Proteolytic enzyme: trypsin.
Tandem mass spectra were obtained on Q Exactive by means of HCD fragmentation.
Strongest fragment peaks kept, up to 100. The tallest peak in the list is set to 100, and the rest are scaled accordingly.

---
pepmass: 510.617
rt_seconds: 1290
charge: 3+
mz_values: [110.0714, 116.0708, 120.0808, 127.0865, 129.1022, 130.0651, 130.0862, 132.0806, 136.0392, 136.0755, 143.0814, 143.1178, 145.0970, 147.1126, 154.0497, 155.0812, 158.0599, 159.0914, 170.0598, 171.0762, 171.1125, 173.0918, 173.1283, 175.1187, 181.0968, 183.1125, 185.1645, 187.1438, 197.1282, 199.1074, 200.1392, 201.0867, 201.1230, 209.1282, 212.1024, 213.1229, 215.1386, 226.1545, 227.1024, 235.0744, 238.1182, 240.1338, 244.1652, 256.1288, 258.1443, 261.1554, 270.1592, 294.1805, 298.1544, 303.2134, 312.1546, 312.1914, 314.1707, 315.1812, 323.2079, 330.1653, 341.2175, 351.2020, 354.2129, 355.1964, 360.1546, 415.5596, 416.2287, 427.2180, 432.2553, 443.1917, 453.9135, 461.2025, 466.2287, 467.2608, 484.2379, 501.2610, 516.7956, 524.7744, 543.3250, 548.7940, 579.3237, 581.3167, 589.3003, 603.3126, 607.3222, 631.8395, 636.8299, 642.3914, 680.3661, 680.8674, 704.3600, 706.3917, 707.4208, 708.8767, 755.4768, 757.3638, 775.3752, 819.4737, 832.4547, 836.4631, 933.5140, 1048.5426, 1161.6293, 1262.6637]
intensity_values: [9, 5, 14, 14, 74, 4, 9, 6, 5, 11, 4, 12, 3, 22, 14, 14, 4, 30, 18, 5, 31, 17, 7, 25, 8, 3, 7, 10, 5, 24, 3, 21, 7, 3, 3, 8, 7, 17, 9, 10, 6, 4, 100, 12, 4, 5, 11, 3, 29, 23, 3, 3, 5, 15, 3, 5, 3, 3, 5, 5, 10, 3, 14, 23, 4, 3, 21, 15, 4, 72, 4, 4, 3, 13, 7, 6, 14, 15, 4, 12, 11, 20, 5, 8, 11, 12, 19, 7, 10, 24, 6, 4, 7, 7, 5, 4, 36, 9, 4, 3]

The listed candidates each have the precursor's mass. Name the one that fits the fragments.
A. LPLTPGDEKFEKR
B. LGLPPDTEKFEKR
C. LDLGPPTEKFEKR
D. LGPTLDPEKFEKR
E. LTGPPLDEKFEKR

Answer: D

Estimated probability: 0.99
Fragment matches: y7(2+) at 467.2608 | y7 at 933.5140 | b2 at 171.1125 | y1 at 175.1187 | y12(2+) at 708.8767 | y2 at 303.2134 | PTLD internal at 427.2180 | y11(3+) at 453.9135 | y10(2+) at 631.8395 | y9(2+) at 581.3167 | F immonium at 120.0808 | y4 at 579.3237 | y8(2+) at 524.7744 | y11(2+) iso1 at 680.8674 | GPT internal at 256.1288 | a2 at 143.1178 | y11(2+) at 680.3661 | y5 at 707.4208 | y8 at 1048.5426 | GPT-H2O internal at 238.1182 | TLD internal at 330.1653 | PEK internal at 355.1964 | y5(2+) at 354.2129 | y6 at 836.4631 | y3 at 432.2553 | y9 at 1161.6293 | PTL-H2O internal at 294.1805 | TLD-H2O internal at 312.1546 | b4-H2O at 351.2020 | PTL internal at 312.1914 | y10 at 1262.6637